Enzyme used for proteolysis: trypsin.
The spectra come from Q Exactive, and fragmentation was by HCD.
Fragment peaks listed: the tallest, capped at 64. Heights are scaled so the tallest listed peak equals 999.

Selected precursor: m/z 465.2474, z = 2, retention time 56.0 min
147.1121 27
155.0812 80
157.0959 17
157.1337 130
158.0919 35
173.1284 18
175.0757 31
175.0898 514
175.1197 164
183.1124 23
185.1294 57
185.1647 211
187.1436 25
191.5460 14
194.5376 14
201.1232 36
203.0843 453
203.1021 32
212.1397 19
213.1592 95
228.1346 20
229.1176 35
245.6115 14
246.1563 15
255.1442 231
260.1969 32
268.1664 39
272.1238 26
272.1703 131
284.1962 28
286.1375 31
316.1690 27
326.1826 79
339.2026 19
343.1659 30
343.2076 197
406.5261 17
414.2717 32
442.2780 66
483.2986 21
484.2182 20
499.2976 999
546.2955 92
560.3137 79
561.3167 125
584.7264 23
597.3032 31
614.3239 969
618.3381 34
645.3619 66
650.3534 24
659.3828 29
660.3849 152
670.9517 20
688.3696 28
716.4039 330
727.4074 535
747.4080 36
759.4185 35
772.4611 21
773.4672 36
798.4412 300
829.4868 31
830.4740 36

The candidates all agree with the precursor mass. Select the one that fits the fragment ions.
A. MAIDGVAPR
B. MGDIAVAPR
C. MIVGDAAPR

The peptide is MAIDGVAPR (A). Series b and y, matched ions: 10 for A, 5 for B and 4 for C.

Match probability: 0.99
Ion assignments: 499.30 [y5], 614.32 [y6], 727.41 [y7], 175.09 [a2], 203.08 [b2], 798.44 [y8], 255.14 [y2-NH3], 343.21 [y3], 175.12 [y1], 272.17 [y2], 157.13 [int AI-CO], 326.18 [y3-NH3], 442.28 [y4], 185.13 [int AI], 268.17 [int VAP], 201.12 [int ID-CO], 229.12 [int ID], 158.09 [y1-NH3], 597.30 [y6-NH3], 286.14 [int IDG], 316.17 [b3], 272.12 [int DGV], 228.13 [int GVA], 157.10 [int GV]